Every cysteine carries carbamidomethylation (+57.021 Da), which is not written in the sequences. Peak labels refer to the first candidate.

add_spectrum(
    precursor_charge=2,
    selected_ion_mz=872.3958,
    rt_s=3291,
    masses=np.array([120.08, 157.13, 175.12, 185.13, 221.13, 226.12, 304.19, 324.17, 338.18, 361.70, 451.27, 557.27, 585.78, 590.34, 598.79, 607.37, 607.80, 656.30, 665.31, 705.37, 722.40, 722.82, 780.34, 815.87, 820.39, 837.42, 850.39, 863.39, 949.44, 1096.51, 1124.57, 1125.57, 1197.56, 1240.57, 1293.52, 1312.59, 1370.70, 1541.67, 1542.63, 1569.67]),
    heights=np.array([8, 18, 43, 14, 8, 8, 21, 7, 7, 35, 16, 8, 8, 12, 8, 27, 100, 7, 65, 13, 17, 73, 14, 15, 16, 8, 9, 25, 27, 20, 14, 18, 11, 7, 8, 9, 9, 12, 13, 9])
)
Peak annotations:
y1 +R	175.12
y2 +Y	338.18
y3 +L	451.27
y4 +R	607.37
y5 +D	722.40
y6 +D	837.42
y8++ +FE	557.27
y9++ +T	607.80
y10++ +D	665.31
y11++ +D	722.82
y12++ +D	780.34
y13++ +A	815.87
b2 +LA	185.13
b11	1293.52
b13 +LY	1569.67
y4-NH3	590.34
y5-NH3	705.37
y6-NH3	820.39
y7-NH3	949.44
y8-NH3	1096.51
y9-NH3	1197.56
y9-H2O++	598.79
y10-NH3	1312.59
y10-H2O++	656.30
y12-H2O	1541.67
y12-NH3	1542.63
a2	157.13
prec-H2O++	863.39
Imm-F	120.08
Proposed peptides:
- LADDDTFEDDRLYR	0.99
Mods: none
Elemental formula: C74H110N20O29
Monoisotopic mass: 1742.7748 Da
Precursor error: +1.3 ppm
Bonds covered: 12 of 13
Protein: Rhoptry protein ROP15 (ROP15, S8GHP7)
Position in protein: 277-290
Organism: Toxoplasma gondii
Precursor neutral mass: 1742.777 Da

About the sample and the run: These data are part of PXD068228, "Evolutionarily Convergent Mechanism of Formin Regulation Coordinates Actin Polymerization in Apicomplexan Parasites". Species sampled: Toxoplasma gondii ME49. Recorded for this sample: strain: ME49; extract: in-gel tryptic digest. The protease here was trypsin. Data acquired on Orbitrap Eclipse.